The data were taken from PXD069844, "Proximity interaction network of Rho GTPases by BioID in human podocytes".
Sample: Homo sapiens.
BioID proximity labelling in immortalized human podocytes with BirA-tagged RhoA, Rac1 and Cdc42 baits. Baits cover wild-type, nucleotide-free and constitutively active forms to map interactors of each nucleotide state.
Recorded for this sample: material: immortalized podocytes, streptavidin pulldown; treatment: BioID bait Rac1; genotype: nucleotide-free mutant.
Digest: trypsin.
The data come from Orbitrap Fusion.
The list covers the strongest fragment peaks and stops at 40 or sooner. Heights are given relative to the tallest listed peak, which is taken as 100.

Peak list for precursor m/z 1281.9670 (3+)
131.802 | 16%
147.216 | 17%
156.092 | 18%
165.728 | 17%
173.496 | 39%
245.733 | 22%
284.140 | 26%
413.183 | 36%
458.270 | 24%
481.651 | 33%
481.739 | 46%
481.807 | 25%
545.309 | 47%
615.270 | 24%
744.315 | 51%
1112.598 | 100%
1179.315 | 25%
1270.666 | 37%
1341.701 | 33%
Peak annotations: 458.270 -> y4; 545.309 -> y5 +S; 1112.598 -> y10; 1270.666 -> y12 +SA; 1341.701 -> y13 +A; 615.270 -> b5; 744.315 -> b6 +E; 284.140 -> internal-PW; 413.183 -> internal-WEP
Ranked matches:
* FHSGWEPPVDVLQEAPWEVEGLASAPIEEVSPVSR - 0.60
* other - 0.40
Observed mass: 3842.879 Da